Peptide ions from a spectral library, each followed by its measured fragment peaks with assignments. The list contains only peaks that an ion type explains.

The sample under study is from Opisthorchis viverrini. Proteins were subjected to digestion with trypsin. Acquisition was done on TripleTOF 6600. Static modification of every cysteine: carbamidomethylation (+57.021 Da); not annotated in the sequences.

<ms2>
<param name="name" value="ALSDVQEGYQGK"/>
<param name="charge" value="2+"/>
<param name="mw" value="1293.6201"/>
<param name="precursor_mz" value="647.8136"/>
<Mz>129.103 157.133 185.130 204.137 272.164 332.192 369.181 458.265 468.251 486.251 495.255 552.283 555.758 597.294 614.325 638.822 639.305 681.314 791.370 792.344 809.375 908.441 1023.491 1110.508 1223.605</Mz>
<rel_int>7.7 100.0 66.1 28.8 19.2 20.8 13.4 10.1 13.9 19.7 15.4 33.6 10.1 8.2 12.1 14.0 17.2 73.6 20.8 19.2 21.2 19.2 29.3 55.4 11.5</rel_int>
<label>"y1-H2O" "a2" "b2" "y2" "b3" "y3" "b4-H2O" "a5" "b5-H2O" "b5" "y4" "y5" "y10++" "b6-NH3" "b6" "prec-H2O++" "prec-NH3++" "y6" "y7-H2O" "y7-NH3" "y7" "y8" "y9" "y10" "y11"</label>
</ms2>
Chance of being right: 0.99

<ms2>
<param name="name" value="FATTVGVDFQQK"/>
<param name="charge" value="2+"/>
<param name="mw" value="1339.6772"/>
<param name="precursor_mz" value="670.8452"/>
<Mz>120.080 191.117 219.116 275.176 403.200 502.271 520.269 550.297 665.332 764.404 821.414 920.458 1021.537 1122.588</Mz>
<rel_int>39.3 10.8 27.6 10.8 16.2 16.2 16.2 10.8 21.8 21.7 100.0 16.2 39.3 10.9</rel_int>
<label>"immonium F" "a2" "b2" "y2" "b4-H2O" "b5-H2O" "b5" "y4" "y5" "y6" "y7" "b9-H2O" "y9" "y10"</label>
</ms2>
Chance of being right: 0.99